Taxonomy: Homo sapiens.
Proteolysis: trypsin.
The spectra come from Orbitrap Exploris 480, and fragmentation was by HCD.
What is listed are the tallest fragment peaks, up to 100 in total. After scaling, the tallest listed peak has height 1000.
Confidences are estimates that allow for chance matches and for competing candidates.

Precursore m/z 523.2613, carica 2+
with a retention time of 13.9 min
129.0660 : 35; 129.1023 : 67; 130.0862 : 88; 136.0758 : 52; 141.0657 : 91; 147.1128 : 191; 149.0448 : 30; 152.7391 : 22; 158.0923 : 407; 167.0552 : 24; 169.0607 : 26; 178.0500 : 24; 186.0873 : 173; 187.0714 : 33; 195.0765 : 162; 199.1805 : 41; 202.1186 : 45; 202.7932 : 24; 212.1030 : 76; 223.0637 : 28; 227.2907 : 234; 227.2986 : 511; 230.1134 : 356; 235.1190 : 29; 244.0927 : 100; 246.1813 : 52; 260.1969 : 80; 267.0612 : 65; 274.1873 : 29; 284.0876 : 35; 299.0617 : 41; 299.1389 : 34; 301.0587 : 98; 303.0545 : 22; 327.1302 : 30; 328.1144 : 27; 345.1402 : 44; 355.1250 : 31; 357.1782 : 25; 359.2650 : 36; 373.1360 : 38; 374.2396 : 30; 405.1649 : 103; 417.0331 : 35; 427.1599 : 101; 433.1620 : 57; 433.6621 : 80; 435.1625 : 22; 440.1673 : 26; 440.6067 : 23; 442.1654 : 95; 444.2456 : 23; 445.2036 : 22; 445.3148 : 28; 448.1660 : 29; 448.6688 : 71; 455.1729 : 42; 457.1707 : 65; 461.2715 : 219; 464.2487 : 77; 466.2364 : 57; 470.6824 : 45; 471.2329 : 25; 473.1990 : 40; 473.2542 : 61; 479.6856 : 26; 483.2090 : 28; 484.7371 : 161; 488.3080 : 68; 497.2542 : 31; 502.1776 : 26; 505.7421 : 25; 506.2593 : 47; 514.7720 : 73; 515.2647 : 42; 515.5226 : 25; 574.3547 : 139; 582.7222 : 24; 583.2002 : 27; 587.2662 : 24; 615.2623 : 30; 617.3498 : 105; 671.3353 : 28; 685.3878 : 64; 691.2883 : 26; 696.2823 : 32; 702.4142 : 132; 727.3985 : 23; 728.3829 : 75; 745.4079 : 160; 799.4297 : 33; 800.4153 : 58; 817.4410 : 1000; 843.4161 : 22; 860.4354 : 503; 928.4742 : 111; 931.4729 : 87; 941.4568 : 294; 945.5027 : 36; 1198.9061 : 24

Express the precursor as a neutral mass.
Taking the proton mass 1.00728 off the m/z and then multiplying by 2 gives 1044.508 Da.

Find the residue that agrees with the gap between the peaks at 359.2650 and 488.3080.
The difference is 129.0430, which corresponds to glutamate (E), residue mass 129.0426.

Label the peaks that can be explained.
147.1128  y(1) +K
246.1813  y(2) +V
359.2650  y(3) +L
488.3080  y(4) +E
617.3498  y(5) +E
745.4079  y(6) +Q
860.4354  y(7) +D
931.4729  y(8) +A
466.2364  y(8)(2+)
186.0873  b(2) +NA
129.1023  y(1)-H2O
130.0862  y(1)-NH3
727.3985  y(6)-H2O
728.3829  y(6)-NH3
843.4161  y(7)-NH3
169.0607  b(2)-NH3
284.0876  b(3)-NH3
158.0923  a(2)
355.1250  internal DQE-H2O
373.1360  internal DQE
502.1776  internal DQEE

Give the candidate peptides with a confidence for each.
NADQEELVK
Probability: 99%
Likely also present: TQDQISNIK, charge 2, m/z 523.78; its peaks: b(2) 230.1134, y(2) 260.1969, b(3) 345.1402, y(3) 374.2396, y(4) 461.2715, b(4) 473.1990, y(5) 574.3547, y(6) 702.4142, y(7) 817.4410, y(8) 945.5027